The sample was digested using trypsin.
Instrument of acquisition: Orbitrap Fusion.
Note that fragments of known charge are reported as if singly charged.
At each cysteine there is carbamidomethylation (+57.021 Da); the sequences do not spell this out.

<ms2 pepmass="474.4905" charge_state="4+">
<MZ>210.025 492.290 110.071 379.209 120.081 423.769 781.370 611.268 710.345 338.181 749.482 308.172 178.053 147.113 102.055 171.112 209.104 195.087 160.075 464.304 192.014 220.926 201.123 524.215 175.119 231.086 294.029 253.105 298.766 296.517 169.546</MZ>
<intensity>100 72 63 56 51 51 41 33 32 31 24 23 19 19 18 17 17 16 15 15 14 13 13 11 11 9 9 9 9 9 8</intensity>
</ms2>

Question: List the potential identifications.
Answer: HGIALVEDAAHAVGSEYR
ID confidence: almost certain, 99%
Alternative assignments: none in contention

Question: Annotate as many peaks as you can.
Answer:
mz,ion
492.29,b5
110.07,imm H
379.21,b4
781.37,y7
611.27,y5
710.35,y6
338.18,y2
308.17,b3
102.06,imm E
171.11,int. GI
209.10,int. AH
195.09,b2
175.12,y1

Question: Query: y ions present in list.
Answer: y1, y2, y5, y6 and y7.

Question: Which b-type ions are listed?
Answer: b2, b3, b4 and b5.